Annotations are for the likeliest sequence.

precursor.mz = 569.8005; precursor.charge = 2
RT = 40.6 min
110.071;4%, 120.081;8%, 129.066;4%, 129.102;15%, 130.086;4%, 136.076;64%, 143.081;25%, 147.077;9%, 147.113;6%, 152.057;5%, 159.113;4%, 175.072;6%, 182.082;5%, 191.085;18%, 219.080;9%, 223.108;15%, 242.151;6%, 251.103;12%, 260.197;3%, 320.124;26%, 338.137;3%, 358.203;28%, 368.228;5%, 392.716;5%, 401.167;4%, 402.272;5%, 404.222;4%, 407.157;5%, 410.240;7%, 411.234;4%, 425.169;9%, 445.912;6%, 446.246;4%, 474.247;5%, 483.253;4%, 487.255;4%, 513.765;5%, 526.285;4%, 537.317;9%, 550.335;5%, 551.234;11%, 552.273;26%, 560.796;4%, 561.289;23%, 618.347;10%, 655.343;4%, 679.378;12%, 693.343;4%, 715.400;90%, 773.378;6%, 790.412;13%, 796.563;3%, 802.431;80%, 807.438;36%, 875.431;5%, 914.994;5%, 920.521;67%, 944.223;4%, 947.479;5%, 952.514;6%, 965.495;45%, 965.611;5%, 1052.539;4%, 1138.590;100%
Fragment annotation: 120.08 is immonium F, 129.10 is y1-H2O, 130.09 is y1-NH3, 147.11 is y1, 191.09 is a2, 219.08 is b2, 404.22 is y6++, 526.29 is y8++, 550.34 is y4, 560.80 is precursor-H2O++, 561.29 is precursor-NH3++, 679.38 is y5, 790.41 is y6-NH3, 807.44 is y6, 920.52 is y7, 1138.59 is precursor
Putative peptide: SMIQEQFKK - very strong, 99%
Formula: C50H83N13O15S
Theoretical neutral mass: 1137.5852 Da
Mass error: +1.1 ppm
Intensity explained: 35%
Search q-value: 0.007
Protein match: Alpha-adducin (ADD1, P35611)
Position in protein: 73-81
Probably co-isolated: SSYSPSEAALK/2 at m/z 570.28, with 175.07 is b2, 260.20 is y2, 338.14 is b3, 402.27 is y4, 425.17 is b4, 618.35 is y6, 715.40 is y7, 802.43 is y8, 965.50 is y9

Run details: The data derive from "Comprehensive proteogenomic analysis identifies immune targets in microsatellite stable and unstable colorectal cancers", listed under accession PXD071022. In terms of species, the sample is from Homo sapiens. Sample conditions: material: primary tumor tissue (colon); clinical group: colorectal adenocarcinoma; extract: HLA class I peptides (W6/32 immunoprecipitation). No protease digestion was performed before the peptides were measured. Note that the instrument was Orbitrap Ascend.